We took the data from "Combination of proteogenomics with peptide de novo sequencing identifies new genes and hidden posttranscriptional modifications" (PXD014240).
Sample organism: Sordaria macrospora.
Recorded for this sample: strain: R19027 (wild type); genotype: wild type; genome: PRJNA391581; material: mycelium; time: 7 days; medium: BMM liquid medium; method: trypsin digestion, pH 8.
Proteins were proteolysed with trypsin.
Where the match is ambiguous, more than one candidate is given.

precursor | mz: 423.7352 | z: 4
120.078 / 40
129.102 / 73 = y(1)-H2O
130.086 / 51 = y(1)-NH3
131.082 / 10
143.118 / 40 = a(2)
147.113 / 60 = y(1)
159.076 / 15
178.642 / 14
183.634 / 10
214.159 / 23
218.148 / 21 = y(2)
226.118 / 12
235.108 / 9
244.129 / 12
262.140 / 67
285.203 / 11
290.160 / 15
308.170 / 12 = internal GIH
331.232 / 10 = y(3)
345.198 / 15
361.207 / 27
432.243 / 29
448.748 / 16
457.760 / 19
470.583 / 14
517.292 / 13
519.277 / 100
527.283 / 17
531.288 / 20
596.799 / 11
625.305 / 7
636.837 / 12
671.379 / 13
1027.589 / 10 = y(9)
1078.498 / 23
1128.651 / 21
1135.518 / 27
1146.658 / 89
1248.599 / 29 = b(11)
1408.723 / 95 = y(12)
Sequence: LGIHEDAQNRNILAK, high, 90%
Modified residues: none
Molecular formula: C72H122N24O23
Theoretical neutral mass: 1690.9115 Da
Precursor error: +0.1 ppm
Matched intensity: 36%
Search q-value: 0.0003
Protein match: Histidine kinase/HSP90-like ATPase domain-containing protein (SMACR_04445, A0A8S8ZWW4)
Location: 426-440
Measured neutral mass: 1690.912 Da
Order not fixed by the main ion series: L1-I3, H4-D6, A7-N11